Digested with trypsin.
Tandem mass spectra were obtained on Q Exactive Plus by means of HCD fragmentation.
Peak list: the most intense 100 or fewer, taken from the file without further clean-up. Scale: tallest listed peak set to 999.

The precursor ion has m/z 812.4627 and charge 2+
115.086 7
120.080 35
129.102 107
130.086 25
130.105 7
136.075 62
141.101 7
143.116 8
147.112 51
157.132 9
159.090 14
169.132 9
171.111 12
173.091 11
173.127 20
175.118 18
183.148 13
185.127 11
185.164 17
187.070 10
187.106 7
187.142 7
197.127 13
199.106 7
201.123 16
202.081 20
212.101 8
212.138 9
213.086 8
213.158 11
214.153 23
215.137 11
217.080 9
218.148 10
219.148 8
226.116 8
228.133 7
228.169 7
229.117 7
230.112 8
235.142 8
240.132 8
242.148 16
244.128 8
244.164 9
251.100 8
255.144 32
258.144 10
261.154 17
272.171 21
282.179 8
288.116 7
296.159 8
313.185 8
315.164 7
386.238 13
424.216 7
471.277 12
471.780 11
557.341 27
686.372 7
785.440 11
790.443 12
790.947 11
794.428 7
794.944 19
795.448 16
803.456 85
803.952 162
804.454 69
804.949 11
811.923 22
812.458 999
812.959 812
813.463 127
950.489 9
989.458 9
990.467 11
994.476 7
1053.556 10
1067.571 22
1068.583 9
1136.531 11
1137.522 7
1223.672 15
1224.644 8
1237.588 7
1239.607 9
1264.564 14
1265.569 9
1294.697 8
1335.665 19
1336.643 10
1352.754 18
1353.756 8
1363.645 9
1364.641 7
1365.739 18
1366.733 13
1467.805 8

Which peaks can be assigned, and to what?
175.118  y1
272.171  y2
557.341  y5
686.372  y6
785.440  y7
471.277  y8++
242.148  b2
313.185  b3
1067.571  b10
1352.754  b13
255.144  y2-NH3
1053.556  y9-NH3
1223.672  y11-NH3
1294.697  y12-NH3
1365.739  y13-NH3
296.159  b3-NH3
424.216  b5-NH3
214.153  a2
803.456  prec-H2O++
803.952  prec-NH3++
812.458  prec++
471.780  y8++ 13C
804.454  prec-NH3++ 13C
804.949  prec-NH3++ 13C2
812.959  prec++ 13C
813.463  prec++ 13C2
1068.583  b10 13C
1353.756  b13 13C
1366.733  y13-NH3 13C

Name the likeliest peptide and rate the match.
QIAAGIERVEATLPR
Reliability: 99%

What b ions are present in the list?
b2, b3, b10 and b13.

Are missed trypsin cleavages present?
1, on the C-terminal side of R8.